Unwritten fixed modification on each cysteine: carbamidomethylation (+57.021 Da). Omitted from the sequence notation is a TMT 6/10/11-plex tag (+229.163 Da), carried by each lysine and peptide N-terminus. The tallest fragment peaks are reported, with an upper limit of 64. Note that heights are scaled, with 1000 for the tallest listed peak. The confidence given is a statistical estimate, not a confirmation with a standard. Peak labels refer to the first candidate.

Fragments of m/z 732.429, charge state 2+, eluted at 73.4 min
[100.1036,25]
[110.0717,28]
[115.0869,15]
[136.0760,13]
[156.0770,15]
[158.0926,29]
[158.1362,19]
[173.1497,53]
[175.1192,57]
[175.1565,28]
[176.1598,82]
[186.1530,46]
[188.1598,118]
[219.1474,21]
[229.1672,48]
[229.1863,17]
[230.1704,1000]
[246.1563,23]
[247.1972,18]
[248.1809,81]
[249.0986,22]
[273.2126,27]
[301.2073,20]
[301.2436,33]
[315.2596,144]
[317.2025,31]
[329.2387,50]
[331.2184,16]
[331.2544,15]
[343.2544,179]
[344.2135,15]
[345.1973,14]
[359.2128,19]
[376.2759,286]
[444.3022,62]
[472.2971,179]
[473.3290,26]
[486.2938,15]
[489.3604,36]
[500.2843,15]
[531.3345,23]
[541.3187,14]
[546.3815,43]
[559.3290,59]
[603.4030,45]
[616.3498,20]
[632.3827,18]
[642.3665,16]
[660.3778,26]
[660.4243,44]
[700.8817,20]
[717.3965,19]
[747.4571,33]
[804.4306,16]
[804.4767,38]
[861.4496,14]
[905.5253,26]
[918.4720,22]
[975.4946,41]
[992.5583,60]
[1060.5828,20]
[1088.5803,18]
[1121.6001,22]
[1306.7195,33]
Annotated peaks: 376.28 y1 +K | 489.36 y2 +L | 546.38 y3 +G | 603.40 y4 +G | 660.42 y5 +G | 747.46 y6 +S | 804.48 y7 +G | 905.53 y8 +T | 992.56 y9 +S | 1121.60 y10 +E | 343.25 b1 +L | 472.30 b2 +E | 559.33 b3 +S | 660.38 b4 +T | 717.40 b5 +G | 804.43 b6 +S | 861.45 b7 +G | 918.47 b8 +G | 975.49 b9 +G | 1088.58 b10 +L | 541.32 b3-H2O | 642.37 b4-H2O | 315.26 a1 | 444.30 a2 | 531.33 a3 | 632.38 a4 | 1060.58 a10 | 230.17 cleaved tag
Match: LESTGSGGGLK
Estimated confidence: 0.99
Close rivals: none
Modified residues: only the fixed ones
Elemental formula: C57[13C]8H112N14[15N]2O21
Theoretical neutral mass: 1462.8397 Da
Intensity explained: 69%
Cleavages seen: 10 of 10
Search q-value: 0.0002
Neutral mass: 1462.843 Da

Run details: The proteins had been digested by trypsin. Spectra from Q Exactive HF, fragmentation method HCD.